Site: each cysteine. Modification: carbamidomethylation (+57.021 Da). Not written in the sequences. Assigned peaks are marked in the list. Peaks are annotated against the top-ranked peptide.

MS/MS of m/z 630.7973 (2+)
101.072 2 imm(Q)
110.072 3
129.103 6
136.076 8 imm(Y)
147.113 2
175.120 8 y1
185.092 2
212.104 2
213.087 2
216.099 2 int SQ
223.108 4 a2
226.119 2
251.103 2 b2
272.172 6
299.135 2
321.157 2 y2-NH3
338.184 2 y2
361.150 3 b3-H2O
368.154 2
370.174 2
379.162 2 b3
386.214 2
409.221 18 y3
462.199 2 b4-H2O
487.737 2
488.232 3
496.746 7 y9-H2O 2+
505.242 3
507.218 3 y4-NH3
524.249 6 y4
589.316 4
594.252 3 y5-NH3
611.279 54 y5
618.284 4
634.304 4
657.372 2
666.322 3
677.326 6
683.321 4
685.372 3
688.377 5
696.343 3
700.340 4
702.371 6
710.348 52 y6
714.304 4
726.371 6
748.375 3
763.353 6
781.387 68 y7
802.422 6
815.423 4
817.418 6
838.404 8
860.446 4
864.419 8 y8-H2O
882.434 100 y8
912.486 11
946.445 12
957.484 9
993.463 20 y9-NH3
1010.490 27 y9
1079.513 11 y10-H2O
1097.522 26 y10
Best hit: YSQTAVSDAYR (prob. 99%)
Chemical formula: C54H81N15O20
Calculated mass: 1259.5782 Da
Mass error: +1.4 ppm
Explained intensity: 72%
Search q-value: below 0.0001
Protein: ATP-binding cassette protein subfamily B member 1 (BN1205_074080, A0A0F7V2P0)
Position in protein: 215-225
Residues whose order the peaks leave open: none

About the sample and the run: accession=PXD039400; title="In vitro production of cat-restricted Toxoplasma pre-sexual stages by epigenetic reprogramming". Species in the dataset: Homo sapiens and Toxoplasma gondii RH. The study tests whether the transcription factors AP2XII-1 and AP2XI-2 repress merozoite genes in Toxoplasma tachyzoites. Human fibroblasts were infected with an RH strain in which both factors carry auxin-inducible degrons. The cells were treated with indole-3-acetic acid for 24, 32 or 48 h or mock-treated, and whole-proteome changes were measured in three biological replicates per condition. The sample: strain: RH AP2XII-1 mAID / AP2XI-2 mAID; material: infected human foreskin fibroblast cells; genotype: AP2XII-1 and AP2XI-2 conditional double knockdown (auxin-inducible degron); treatment: indole-3-acetic acid (AP2 depletion); time: 48 h; medium: DMEM with 10% fetal bovine serum. The protease here was trypsin. The data come from Q Exactive HF.